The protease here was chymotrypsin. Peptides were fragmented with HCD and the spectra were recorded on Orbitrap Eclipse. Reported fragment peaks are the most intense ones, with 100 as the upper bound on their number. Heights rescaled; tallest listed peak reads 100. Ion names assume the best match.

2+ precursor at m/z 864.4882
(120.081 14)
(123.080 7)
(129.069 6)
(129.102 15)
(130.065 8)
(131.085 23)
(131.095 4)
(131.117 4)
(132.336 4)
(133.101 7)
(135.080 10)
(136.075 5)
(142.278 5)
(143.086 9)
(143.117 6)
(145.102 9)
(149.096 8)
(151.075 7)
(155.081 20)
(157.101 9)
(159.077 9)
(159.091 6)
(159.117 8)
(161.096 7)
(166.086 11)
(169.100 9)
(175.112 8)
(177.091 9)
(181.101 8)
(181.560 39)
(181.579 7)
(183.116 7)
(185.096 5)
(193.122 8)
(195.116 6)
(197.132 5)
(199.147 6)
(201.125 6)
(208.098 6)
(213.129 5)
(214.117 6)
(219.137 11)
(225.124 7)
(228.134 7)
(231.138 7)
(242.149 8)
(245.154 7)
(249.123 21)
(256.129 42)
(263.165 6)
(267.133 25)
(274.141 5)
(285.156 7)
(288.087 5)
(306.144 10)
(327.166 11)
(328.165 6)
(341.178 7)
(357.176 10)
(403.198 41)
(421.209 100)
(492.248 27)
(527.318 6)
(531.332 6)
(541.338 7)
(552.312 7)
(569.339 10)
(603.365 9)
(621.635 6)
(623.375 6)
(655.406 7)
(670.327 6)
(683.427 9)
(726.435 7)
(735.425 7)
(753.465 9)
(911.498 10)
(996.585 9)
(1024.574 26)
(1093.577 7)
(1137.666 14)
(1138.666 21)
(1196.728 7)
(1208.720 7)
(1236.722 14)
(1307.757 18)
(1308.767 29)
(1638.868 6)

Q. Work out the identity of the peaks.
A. [(166.086, "y_1"), (267.133, "y_2"), (421.209, "y_4"), (492.248, "y_5"), (569.339, "b_5"), (911.498, "b_8"), (1024.574, "b_9"), (1137.666, "b_10"), (1236.722, "b_11"), (1307.757, "b_12"), (249.123, "y_2-H2O"), (306.144, "y_3-H2O"), (403.198, "y_4-H2O"), (552.312, "b_5-NH3"), (996.585, "a_9"), (256.129, "int(PGT)"), (327.166, "int(APGT)"), (120.081, "immonium F"), (1308.767, "b_12 13C")]

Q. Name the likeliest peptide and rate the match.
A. KINNVIDNLIVAPGTF
Certainty: firm, 99%

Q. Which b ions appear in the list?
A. b5, b8, b9, b10, b11 and b12.

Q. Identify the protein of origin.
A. Interleukin enhancer-binding factor 2 (ILF2, Q12905), residues 80 to 95.

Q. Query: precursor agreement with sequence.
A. The calculated value is m/z 864.4882, and the resulting error is 0.0 ppm.